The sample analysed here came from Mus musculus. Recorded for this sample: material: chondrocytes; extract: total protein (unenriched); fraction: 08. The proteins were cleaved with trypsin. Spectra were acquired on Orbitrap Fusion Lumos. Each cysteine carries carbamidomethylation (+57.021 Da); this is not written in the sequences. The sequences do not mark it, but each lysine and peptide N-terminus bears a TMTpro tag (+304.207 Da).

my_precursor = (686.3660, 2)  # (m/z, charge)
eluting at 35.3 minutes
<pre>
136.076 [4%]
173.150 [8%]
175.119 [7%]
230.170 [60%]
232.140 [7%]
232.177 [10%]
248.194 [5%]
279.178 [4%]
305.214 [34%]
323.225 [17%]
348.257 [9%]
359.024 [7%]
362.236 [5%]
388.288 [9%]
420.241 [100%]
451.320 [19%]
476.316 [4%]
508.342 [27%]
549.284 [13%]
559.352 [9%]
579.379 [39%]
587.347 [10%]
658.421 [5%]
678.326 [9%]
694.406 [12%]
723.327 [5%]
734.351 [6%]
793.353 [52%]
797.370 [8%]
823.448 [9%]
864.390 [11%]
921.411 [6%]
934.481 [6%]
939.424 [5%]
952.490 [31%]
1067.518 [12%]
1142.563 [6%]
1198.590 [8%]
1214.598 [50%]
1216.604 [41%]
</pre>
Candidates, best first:
1. N[+0.9840]EEDAGK, secure
Mods: deamidation on N1
Elemental formula: C45[13C]14H96N10[15N]4O22
Calculated mass: 1370.7175 Da
Error: -0.0 ppm
Matched intensity: 53%
Cleavages seen: 6 of 6
From protein: Heterogeneous nuclear ribonucleoprotein A/B (Hnrnpab, Q99020)
Protein positions: 70-76
Neutral mass: 1370.717 Da
Order not shown by the fragments: none
Peak assignments: tag ion = 305.21, b1+ = 420.24, y1+ = 451.32, y2+ = 508.34, b2+ = 549.28, y3+ = 579.38, b3+ = 678.33, y4+ = 694.41, b4+ = 793.35, y5+ = 823.45, b5+ = 864.39, b6+ = 921.41, y6-H2O+ = 934.48, y6+ = 952.49